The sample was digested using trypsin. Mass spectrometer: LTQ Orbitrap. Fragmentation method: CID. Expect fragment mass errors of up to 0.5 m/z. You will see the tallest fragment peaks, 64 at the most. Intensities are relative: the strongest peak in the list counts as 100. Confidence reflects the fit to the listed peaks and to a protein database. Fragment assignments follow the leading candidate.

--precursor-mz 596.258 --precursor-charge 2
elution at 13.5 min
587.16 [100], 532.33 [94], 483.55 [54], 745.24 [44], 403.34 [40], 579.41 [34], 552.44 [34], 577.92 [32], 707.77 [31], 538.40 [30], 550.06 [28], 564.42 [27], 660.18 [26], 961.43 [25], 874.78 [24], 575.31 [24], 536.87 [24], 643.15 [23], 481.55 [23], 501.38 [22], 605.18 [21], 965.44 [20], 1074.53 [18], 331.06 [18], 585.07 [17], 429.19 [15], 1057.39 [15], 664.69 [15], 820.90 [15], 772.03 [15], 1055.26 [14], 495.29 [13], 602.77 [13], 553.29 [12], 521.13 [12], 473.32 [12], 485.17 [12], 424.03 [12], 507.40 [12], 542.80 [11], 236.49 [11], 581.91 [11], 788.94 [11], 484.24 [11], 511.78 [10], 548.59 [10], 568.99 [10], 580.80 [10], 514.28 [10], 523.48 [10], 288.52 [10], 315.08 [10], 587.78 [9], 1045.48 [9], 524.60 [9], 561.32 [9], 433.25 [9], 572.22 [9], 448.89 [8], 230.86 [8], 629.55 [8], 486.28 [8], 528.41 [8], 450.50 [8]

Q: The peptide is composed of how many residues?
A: It has 10 residues.

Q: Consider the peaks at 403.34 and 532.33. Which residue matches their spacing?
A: Gap 128.99: glutamate (E), residue mass 129.04.

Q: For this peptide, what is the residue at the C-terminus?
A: The residue is arginine (R).

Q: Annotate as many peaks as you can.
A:
| m/z | ion |
|---|---|
| 403.34 | y3 |
| 532.33 | y4 |
| 745.24 | y6 |
| 961.43 | y8 |
| 561.32 | b5 |
| 660.18 | b6 |
| 514.28 | y4-H2O |
| 429.19 | b4-H2O |
| 643.15 | b6-NH3 |
| 587.16 | precursor-H2O++ |

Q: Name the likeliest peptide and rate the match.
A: DDSENVEVER
Est. probability: 0.99

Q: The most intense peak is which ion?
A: At m/z 587.16 the ion is precursor-H2O++, which denotes the whole peptide after loss of water.

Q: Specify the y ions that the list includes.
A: y3, y4, y6 and y8.

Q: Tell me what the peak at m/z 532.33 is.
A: The m/z 532.33 peak is y4, meaning the last 4 residues (EVER), charge 1+.